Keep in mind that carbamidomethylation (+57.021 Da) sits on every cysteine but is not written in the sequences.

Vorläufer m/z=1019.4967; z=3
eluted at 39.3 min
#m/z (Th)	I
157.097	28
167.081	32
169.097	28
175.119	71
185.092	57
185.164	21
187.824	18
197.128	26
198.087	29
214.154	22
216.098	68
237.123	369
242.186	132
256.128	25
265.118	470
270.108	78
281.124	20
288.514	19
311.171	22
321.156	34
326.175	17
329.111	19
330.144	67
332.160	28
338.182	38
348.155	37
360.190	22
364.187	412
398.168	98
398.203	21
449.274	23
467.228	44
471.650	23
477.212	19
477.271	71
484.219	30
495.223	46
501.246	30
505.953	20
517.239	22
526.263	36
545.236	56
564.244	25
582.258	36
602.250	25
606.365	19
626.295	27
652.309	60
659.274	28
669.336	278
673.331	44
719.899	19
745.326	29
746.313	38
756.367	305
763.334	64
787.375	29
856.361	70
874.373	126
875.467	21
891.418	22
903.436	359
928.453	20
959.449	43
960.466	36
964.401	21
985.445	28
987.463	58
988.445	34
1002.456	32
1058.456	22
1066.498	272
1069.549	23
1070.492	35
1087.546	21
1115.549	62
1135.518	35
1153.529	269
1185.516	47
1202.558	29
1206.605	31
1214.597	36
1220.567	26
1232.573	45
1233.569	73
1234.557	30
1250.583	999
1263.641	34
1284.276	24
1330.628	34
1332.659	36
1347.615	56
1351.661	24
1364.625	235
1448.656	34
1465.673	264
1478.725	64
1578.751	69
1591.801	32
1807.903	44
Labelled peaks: 175.119: y1; 338.182: y2; 501.246: y3; 669.336: y5; 756.367: y6; 903.436: y7; 1066.498: y8; 1153.529: y9; 1250.583: y10; 1364.625: y11; 1465.673: y12; 1578.751: y13; 265.118: b2; 364.187: b3; 477.271: b4; 1206.605: b11; 1263.641: b12; 1478.725: b14; 1591.801: b15; 321.156: y2-NH3; 484.219: y3-NH3; 652.309: y5-NH3; 1135.518: y9-H2O; 1232.573: y10-H2O; 1448.656: y12-NH3; 1332.659: b13-H2O; 237.123: a2; 449.274: a4; 157.097: internal PS-CO; 167.081: internal PS-H2O; 169.097: internal PA; 185.092: internal PS; 198.087: internal SQ-H2O; 216.098: internal SQ; 242.186: internal LK; 256.128: internal SPA; 270.108: internal PGD; 330.144: internal PSY-H2O; 332.160: internal FSP; 348.155: internal PSY; 398.168: internal SYF; 398.203: internal KPGD; 495.223: internal PSYF; 545.236: internal PGDQF; 582.258: internal PSYFS
Peptide matches:
- TYVLKPGDQFGGSQITNPSYFSPAYYR (99%)
Mods: none
Elemental formula: C142H202N34O42
Precursor error: -1.1 ppm
Source protein: cellulase (Fjoh_1022, A5FL64)
Measured neutral mass: 3055.468 Da
Residues whose order the peaks leave open: T1-Y2, K5-G11, S13-Q14, P23-A24

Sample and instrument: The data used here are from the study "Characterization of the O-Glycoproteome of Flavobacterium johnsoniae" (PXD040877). Source organism: Flavobacterium johnsoniae UW101. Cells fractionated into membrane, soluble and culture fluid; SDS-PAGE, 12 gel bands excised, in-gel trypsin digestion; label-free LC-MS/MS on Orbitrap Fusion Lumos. Recorded for this sample: strain: UW101; extract: SDS-PAGE gel bands, trypsin digest. Digest: trypsin. Spectrometer: Orbitrap Fusion Lumos.